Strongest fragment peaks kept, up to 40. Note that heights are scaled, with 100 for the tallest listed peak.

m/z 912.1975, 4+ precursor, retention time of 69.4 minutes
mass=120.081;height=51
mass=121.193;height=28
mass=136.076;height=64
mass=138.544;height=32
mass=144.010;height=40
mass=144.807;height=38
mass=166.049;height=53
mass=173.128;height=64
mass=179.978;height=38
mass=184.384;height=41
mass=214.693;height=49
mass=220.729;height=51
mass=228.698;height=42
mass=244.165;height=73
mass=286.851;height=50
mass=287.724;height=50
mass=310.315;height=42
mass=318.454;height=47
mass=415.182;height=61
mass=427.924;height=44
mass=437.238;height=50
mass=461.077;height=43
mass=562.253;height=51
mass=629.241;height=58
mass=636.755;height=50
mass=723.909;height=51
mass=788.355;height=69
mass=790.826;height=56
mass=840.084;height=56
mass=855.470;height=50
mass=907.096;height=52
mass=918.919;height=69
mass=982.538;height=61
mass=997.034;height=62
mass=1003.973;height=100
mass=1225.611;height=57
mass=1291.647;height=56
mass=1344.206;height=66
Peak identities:
1003.973,y18²⁺
918.919,y16²⁺
136.076,imm Y
173.128,a2
982.538,b9
1225.611,b11
120.081,imm F
Best match: SLGIHVFDLNEVDSLGIYVDGADEINGHMQM[+15.9949]IK
Chance of being right: 0.35
Other candidates: SLGIHVFDLNEVDSLGIYVDGADEINGHM[+15.9949]QMIK 0.25
Observed mass: 3644.761 Da

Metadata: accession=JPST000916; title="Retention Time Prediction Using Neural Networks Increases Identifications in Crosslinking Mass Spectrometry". The sample analysed here came from Escherichia coli. Conditions of this sample: material: Fanconi anaemia monoubiquitin ligase complex; extract: SCX fractionation; fraction: SCX 25 to 28. Enzyme used for proteolysis: trypsin. The measurements were made on Q Exactive.